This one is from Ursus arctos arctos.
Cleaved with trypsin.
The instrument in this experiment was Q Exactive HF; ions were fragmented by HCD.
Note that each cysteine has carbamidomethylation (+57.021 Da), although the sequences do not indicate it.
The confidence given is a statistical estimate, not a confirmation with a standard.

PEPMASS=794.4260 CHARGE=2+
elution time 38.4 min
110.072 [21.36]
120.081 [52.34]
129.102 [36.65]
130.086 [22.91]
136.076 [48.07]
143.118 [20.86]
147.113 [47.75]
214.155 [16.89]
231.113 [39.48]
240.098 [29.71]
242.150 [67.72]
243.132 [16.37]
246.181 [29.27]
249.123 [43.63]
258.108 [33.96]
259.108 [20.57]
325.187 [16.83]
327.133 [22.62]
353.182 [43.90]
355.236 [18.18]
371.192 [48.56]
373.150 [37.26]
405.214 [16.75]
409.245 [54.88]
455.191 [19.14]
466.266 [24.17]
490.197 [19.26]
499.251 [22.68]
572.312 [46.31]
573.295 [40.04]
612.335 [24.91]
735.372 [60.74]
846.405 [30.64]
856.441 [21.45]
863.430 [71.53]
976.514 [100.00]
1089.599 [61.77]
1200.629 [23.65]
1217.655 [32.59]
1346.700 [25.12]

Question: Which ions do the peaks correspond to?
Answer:
129.102	y1-H2O
130.086	y1-NH3
136.076	Y immonium
147.113	y1
214.155	a3
240.098	internal EQ-H2O
242.150	b3
243.132	internal IE
246.181	y2
258.108	internal EQ
327.133	internal YY
353.182	b4-H2O
355.236	internal QLI
371.192	b4
405.214	internal IQY
409.245	y3
455.191	internal QYY
490.197	internal YYY
499.251	b5
572.312	y4
612.335	b6
735.372	y5
846.405	y6-NH3
863.430	y6
976.514	y7
1089.599	y8
1200.629	y9-NH3
1217.655	y9
1346.700	y10

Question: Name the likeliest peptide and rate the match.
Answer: AGIEQLIQYYYVK, probability 99%

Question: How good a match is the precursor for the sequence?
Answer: A theoretical m/z of 794.4245 puts the error at +1.9 ppm.